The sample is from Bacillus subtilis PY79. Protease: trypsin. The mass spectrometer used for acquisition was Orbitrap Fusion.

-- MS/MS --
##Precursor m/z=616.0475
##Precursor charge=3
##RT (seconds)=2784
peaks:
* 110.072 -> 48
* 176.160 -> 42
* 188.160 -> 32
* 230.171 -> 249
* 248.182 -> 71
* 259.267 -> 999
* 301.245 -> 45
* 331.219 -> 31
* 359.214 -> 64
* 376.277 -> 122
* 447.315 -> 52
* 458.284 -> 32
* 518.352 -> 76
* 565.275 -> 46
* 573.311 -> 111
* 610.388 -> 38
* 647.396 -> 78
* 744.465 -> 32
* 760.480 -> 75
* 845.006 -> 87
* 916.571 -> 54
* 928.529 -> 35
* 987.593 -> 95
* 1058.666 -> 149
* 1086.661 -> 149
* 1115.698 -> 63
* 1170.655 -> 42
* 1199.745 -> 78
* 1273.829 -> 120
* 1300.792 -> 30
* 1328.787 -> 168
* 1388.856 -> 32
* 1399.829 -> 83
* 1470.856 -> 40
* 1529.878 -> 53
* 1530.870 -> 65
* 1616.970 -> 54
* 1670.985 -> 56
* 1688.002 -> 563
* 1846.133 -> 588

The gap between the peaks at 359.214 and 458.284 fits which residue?
A gap of 99.070 fits valine (V), residue mass 99.068.

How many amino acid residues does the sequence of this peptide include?
11 residues in total.

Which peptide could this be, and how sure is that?
[TMT6plex]-EVDK[TMT6plex]GVIEAAK[TMT6plex] (confidence 0.99)

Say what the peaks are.
230.171: whole tag, 331.219: a1, 359.214: b1, 376.277: y1, 447.315: y2, 458.284: b2, 518.352: y3, 573.311: b3, 647.396: y4, 744.465: y10^2, 760.480: y5, 916.571: y7, 987.593: b5, 1058.666: a6, 1086.661: b6, 1199.745: b7, 1273.829: y8, 1300.792: a8, 1328.787: b8, 1388.856: y9, 1399.829: b9, 1470.856: b10, 1846.133: prec

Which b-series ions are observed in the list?
b1, b2, b3, b5, b6, b7, b8, b9 and b10.